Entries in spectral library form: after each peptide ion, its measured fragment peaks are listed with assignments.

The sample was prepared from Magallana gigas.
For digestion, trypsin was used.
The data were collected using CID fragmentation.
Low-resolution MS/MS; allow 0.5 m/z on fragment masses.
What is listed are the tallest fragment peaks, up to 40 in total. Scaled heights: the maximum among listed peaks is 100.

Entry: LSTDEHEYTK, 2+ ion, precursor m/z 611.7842
248.3 3 y2
394.6 4
411.4 13 y3
461.3 4 y7²⁺
470.2 6
482.4 3
493.8 4
502.8 40 y8-H2O²⁺
503.4 8
512.0 69 y8²⁺
528.5 5
537.9 6
538.8 7
540.4 9 y4
546.4 9 b5
551.5 6
555.5 53 y9²⁺
560.3 10
571.7 5
584.7 7
585.3 5
590.1 4
593.8 47
594.4 26
595.4 4
603.0 100 precursor-H2O²⁺
677.4 15 y5
683.4 8 b6
806.4 13 y6
812.4 12 b7
921.4 14 y7
975.4 9 b8
1022.4 22 y8
1023.5 5 y8 isotope
1032.4 12
1058.4 4 b9-H2O
1075.5 4
1076.5 10 b9
1077.5 4 b9 isotope
1109.5 5 y9
Estimated probability: 99%

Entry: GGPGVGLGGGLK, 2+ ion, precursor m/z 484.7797
249.2 18
250.2 3
269.2 5 b4
277.1 24
278.1 4
340.2 17 a5
348.2 9
368.3 59 b5
374.4 3 y4
386.6 4
419.2 12
422.8 4
423.7 18
424.4 7
425.3 6 b6
427.9 80 y10²⁺
431.4 15 y5
435.3 5
452.8 6
472.0 3
475.1 29
476.0 18
505.6 9
520.4 7 b7-H2O
532.4 7
538.4 8 b7
544.6 6
548.3 4
595.2 3
601.5 100 y7
602.4 6 y7 isotope
619.4 21
620.4 7
690.5 75
691.4 27
692.4 5
700.6 7 y8
757.6 4 y9
819.5 4
822.5 4 b11
Estimated probability: 99%

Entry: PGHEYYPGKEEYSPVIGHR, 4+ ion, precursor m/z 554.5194
241.8 13 y4²⁺
339.9 32 y6²⁺
360.4 9
369.3 59 y3
370.3 10 y3 isotope
482.4 100 y4
483.4 20 y4 isotope
490.7 14 y13³⁺
500.6 17
504.2 9
507.5 13
513.4 9
516.4 50
530.8 8
536.6 14
539.9 30
545.0 13
546.0 53 b14³⁺
581.5 14 y5
584.6 8 b5
644.3 30 b11²⁺
678.6 20 y6
679.5 8 y6 isotope
688.1 15 y17³⁺
701.4 10
702.2 10
710.6 12
725.9 8 b12²⁺
735.0 12 y13²⁺
735.6 13
747.4 33 b6
748.4 14 b6 isotope
760.4 31 b13-H2O²⁺
761.1 36
769.7 99 b13²⁺
770.5 18
791.4 18
858.7 8 b15-H2O²⁺
867.5 60 b15²⁺
868.2 70
Estimated probability: 99%